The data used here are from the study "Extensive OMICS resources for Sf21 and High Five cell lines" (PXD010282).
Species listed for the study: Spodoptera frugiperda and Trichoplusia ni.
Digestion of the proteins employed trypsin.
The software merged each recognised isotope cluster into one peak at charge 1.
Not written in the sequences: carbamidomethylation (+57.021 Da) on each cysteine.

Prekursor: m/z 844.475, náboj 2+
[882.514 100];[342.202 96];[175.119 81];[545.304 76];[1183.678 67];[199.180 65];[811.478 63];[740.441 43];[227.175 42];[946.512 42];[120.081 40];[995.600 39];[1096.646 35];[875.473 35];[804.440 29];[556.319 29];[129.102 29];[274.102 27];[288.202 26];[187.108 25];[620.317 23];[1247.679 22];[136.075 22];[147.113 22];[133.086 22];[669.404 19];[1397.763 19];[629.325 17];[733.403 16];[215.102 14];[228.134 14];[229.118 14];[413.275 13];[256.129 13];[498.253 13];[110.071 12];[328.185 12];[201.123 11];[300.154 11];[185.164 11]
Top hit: LIDVSTLAAALAQVM(ox)R (confidence 99%)
Formula: C73H130N20O23S
Monoisotopic mass: 1686.9338 Da
Cleavages seen: 9 of 15
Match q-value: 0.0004
Source protein: SFRICE_034687 (SFRICE_034687, A0A2H1WRE3)
Protein positions: 193-208
Observed mass: 1686.935 Da
Peak annotations: y9-CH4SO 882.51, b3 342.20, y1 175.12, y12-CH4SO 1183.68, a2 199.18, y8-CH4SO 811.48, y7-CH4SO 740.44, b2 227.18, y9 946.51, y10-CH4SO 995.60, y11-CH4SO 1096.65, y8 875.47, y7 804.44, y5-CH4SO 556.32, y5 620.32, y12 1247.68, y6-CH4SO 669.40, y6 733.40, IDV internal 328.19